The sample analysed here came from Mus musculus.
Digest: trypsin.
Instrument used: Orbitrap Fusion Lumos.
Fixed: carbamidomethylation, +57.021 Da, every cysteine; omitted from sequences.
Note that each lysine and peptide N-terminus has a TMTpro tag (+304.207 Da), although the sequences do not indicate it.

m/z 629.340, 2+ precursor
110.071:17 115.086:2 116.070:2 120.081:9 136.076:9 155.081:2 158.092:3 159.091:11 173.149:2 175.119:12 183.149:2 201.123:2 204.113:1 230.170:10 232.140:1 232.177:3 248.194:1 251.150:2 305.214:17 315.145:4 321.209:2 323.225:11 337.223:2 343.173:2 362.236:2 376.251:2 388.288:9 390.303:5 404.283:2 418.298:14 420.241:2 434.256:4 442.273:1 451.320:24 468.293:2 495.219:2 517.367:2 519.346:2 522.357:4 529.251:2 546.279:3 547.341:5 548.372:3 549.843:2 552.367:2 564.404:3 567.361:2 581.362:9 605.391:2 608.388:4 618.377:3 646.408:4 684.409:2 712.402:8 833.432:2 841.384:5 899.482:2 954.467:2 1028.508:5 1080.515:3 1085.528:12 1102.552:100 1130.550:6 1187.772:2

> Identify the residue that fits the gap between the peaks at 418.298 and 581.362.
The match is tyrosine (Y): gap 163.064, residue mass 163.063.

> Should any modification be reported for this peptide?
No, none.

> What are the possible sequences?
#1 IYMWQGR	0.95

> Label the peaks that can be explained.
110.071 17 unknown
115.086 2 unknown
116.070 2 unknown
120.081 9 unknown
136.076 9 imm. Y
155.081 2 unknown
158.092 3 y1-NH3+
159.091 11 imm. W
173.149 2 unknown
175.119 12 y1+
183.149 2 unknown
201.123 2 unknown
204.113 1 unknown
230.170 10 unknown
232.140 1 y2+
232.177 3 unknown
248.194 1 unknown
251.150 2 unknown
305.214 17 intact tag
315.145 4 unknown
321.209 2 unknown
323.225 11 unknown
337.223 2 unknown
343.173 2 y3-NH3+
362.236 2 unknown
376.251 2 unknown
388.288 9 unknown
390.303 5 a1+
404.283 2 unknown
418.298 14 b1+
420.241 2 unknown
434.256 4 unknown
442.273 1 unknown
451.320 24 unknown
468.293 2 unknown
495.219 2 unknown
517.367 2 unknown
519.346 2 unknown
522.357 4 unknown
529.251 2 y4-NH3+
546.279 3 y4+
547.341 5 unknown
548.372 3 unknown
549.843 2 unknown
552.367 2 unknown
564.404 3 unknown
567.361 2 unknown
581.362 9 b2+
605.391 2 unknown
608.388 4 unknown
618.377 3 unknown
646.408 4 unknown
684.409 2 a3+
712.402 8 b3+
833.432 2 unknown
841.384 5 unknown
899.482 2 unknown
954.467 2 unknown
1028.508 5 unknown
1080.515 3 unknown
1085.528 12 unknown
1102.552 100 unknown
1130.550 6 unknown
1187.772 2 unknown

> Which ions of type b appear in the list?
b1, b2 and b3.

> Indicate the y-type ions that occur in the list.
y1, y2 and y4.